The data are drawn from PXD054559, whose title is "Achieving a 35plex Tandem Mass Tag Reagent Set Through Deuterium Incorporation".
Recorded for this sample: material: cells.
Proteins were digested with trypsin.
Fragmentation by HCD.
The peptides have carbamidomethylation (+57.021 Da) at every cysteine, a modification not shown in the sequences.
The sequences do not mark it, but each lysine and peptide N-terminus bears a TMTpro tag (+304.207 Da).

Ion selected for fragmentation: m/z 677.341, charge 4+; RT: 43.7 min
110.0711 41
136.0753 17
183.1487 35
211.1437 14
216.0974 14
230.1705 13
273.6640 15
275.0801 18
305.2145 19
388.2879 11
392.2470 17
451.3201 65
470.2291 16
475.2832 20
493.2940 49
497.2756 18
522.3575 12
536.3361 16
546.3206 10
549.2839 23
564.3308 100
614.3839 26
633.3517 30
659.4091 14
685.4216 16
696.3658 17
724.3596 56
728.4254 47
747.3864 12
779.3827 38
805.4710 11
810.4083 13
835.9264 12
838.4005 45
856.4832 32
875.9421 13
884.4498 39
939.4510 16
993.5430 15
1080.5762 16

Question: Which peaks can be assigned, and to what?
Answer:
564.3308,b3
451.3201,y1
724.3596,b4
493.2940,b2
728.4254,y3
838.4005,b5
110.0711,imm H
884.4498,y12^2
779.3827,y10^2
183.1487,int(PL-CO)
856.4832,y4
614.3839,y2
475.2832,b2-H2O
305.2145,tag ion
275.0801,int(CN)
497.2756,y5^2
136.0753,imm Y
696.3658,a4
392.2470,b1
536.3361,a3
1080.5762,y6
939.4510,b6
993.5430,y5
216.0974,int(NT)
211.1437,int(PL)
875.9421,y12-NH3^2
810.4083,a5
835.9264,y11^2
546.3206,b3-H2O

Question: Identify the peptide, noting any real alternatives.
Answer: STACNTPLSNFESHQNYK
Chance of being right: 99%

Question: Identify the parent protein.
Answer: Isoleucine--tRNA ligase, cytoplasmic (IARS1, P41252), residues 182 to 199.

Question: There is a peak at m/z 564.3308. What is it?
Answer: It is b3 at m/z 564.3308: the first 3 residues (STA), charge 1+.

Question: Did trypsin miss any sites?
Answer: None were missed.

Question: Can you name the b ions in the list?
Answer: b1, b2, b3, b4, b5 and b6.